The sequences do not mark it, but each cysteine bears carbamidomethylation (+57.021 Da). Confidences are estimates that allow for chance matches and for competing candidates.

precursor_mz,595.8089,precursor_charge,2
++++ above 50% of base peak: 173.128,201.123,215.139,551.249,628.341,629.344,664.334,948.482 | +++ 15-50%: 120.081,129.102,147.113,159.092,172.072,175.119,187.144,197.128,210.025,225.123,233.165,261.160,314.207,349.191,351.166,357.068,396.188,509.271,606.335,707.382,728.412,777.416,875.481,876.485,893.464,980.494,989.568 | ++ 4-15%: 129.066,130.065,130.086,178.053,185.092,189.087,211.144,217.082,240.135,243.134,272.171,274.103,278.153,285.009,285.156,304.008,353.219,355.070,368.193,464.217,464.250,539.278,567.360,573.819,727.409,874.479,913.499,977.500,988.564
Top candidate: EIGNIISDAMK (0.99)
Formula: C50H87N13O18S
Calculated monoisotopic mass: 1189.6013 Da
Precursor error: +1.7 ppm
Cleavages seen: 8 of 10
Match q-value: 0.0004
Protein's organism: Homo sapiens
Ion assignments:
- 129.10: y1-H2O
- 130.09: y1-NH3
- 147.11: y1
- 215.14: a2
- 225.12: b2-H2O
- 243.13: b2
- 274.10: internal SDA
- 278.15: y2
- 285.16: internal IGN
- 349.19: y3
- 396.19: b4-H2O
- 464.22: y4
- 509.27: b5-H2O
- 551.25: y5
- 664.33: y6
- 777.42: y7
- 948.48: y9
Likely also present: SILFVPTSAPR (2+), giving y1 175.12, b2 201.12, y2 272.17, b3 314.21, y6 628.34, y7 727.41, y8 874.48

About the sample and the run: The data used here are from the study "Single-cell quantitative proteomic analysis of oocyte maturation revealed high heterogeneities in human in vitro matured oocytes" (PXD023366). Species: Homo sapiens. Conditions of this sample: material: oocyte (single cell); time: metaphase II; treatment: in vivo maturation. Protease: trypsin. Instrument: Q Exactive HF; fragmentation: HCD.